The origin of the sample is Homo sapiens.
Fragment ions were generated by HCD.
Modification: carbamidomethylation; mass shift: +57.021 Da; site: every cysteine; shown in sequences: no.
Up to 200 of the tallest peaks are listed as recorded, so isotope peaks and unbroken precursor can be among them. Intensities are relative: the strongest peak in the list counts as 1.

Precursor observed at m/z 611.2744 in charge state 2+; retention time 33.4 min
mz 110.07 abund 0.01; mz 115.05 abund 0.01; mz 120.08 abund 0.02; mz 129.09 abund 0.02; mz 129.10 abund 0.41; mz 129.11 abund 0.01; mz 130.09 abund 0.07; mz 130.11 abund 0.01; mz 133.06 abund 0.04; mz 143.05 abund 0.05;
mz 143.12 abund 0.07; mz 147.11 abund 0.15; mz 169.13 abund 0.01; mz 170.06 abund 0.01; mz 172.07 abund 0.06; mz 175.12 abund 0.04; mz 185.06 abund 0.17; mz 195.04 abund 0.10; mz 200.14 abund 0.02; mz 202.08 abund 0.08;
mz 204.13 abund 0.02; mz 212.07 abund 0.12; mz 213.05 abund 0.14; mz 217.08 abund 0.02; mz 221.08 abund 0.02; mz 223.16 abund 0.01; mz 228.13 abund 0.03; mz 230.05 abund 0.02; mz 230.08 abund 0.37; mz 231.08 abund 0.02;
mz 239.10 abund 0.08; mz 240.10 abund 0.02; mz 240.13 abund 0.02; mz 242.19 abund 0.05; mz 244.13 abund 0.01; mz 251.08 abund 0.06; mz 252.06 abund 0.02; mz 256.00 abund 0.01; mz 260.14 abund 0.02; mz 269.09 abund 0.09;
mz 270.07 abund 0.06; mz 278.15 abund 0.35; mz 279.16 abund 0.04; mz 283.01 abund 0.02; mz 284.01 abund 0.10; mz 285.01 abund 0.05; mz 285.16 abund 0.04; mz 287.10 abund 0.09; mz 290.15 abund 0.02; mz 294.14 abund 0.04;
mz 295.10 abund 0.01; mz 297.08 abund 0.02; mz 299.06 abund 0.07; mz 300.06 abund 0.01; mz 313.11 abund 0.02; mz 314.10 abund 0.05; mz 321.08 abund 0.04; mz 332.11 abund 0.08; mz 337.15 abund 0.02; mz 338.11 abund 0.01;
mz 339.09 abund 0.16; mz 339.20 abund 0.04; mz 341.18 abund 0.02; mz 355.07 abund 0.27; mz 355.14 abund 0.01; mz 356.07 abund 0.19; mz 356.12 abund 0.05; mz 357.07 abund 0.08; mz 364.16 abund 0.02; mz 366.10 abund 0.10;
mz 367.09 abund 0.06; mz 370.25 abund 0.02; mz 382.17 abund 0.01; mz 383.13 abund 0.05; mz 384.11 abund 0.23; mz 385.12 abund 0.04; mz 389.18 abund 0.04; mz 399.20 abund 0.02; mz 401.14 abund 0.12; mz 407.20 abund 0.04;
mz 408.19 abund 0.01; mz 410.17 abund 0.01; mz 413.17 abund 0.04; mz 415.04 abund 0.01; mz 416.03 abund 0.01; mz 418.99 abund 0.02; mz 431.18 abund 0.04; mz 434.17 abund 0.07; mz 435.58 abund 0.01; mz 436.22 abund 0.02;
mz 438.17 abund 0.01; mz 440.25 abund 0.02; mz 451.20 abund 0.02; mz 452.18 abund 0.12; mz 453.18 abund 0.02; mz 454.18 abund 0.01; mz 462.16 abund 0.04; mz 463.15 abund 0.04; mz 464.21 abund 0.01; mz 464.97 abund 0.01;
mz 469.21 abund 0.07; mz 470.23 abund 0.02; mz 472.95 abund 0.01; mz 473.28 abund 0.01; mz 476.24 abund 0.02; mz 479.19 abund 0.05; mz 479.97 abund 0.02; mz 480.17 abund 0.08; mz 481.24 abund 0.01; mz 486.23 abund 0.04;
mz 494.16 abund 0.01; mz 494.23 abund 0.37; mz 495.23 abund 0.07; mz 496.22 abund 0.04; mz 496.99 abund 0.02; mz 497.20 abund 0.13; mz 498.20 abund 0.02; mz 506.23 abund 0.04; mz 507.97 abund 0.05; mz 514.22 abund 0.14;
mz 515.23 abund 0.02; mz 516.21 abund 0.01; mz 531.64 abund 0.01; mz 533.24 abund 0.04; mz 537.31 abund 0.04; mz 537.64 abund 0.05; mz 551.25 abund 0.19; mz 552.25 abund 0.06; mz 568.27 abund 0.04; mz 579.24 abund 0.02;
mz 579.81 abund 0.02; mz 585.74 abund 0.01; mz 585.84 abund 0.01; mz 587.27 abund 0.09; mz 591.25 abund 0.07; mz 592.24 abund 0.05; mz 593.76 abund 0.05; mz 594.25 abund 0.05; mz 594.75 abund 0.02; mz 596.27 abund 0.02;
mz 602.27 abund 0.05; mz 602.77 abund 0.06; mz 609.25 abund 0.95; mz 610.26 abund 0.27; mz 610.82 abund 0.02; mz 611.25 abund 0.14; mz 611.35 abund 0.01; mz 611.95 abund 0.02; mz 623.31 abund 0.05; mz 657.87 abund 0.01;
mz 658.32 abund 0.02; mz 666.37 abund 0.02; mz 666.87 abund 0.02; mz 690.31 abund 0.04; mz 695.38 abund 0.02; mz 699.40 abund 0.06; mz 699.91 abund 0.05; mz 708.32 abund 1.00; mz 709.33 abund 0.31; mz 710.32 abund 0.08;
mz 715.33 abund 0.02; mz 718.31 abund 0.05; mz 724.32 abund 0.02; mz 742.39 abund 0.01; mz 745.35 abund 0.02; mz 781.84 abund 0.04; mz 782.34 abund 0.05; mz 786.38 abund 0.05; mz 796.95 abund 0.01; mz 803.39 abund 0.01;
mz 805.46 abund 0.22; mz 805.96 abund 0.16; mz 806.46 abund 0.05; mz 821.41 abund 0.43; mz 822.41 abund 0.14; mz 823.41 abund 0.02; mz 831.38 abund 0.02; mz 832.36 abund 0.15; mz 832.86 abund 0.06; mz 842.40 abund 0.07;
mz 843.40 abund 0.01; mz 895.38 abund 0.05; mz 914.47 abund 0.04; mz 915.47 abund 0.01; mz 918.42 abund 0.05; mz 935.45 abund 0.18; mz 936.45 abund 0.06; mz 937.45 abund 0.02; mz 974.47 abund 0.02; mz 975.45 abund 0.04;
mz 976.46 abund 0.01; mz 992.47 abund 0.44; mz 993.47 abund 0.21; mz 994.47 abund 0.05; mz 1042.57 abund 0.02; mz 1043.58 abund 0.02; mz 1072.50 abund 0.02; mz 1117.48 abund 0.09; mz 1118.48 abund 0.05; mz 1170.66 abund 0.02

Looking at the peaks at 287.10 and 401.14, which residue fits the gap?
Spacing 114.04 -> asparagine (N), residue mass 114.04.

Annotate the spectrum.
ion	m/z
y1 +K	147.11
y2 +M	278.15
y3 +E	407.20
y4 +S	494.23
y5 +D	609.25
y6 +V	708.32
y7 +L	821.41
y8 +N	935.45
y9 +G	992.47
b2 +DN	230.08
b3 +G	287.10
b4 +N	401.14
b5 +L	514.22
y1-18	129.10
y1-17	130.09
y2-18	260.14
y3-18	389.18
y5-18	591.25
y6-18	690.31
y7-18	803.39
y8-17	918.42
y9-18	974.47
b2-18	212.07
b2-17	213.05
b3-18	269.09
b3-17	270.07
b4-18	383.13
b4-17	384.11
b5-18	496.22
b5-17	497.20
b6-17	596.27
a2	202.08
a5	486.23
parent-18^2+	602.27
internal NG	172.07
internal NL-28	200.14
internal SE	217.08
internal NL	228.13
internal GNL	285.16
internal DSE-18	314.10
internal DSE	332.11
internal NGNL	399.20
internal VDSE	431.18
internal DSEM	463.15
y1-18 13C	130.11
b2 13C	231.08
y2 13C	279.16
b4-17 13C	385.12
y4 13C	495.23
b5-17 13C	498.20
b5 13C	515.23
parent-18^2+ 13C	602.77
y5 13C	610.26
y5 13C2	611.25
y6 13C	709.33
y7 13C	822.41
y8 13C	936.45
y8 13C2	937.45
y9 13C	993.47
y9 13C2	994.47

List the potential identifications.
  DNGNLVDSEMK | confident

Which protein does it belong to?
M-phase inducer phosphatase 3 (CDC25C, P30307), residues 154 to 164.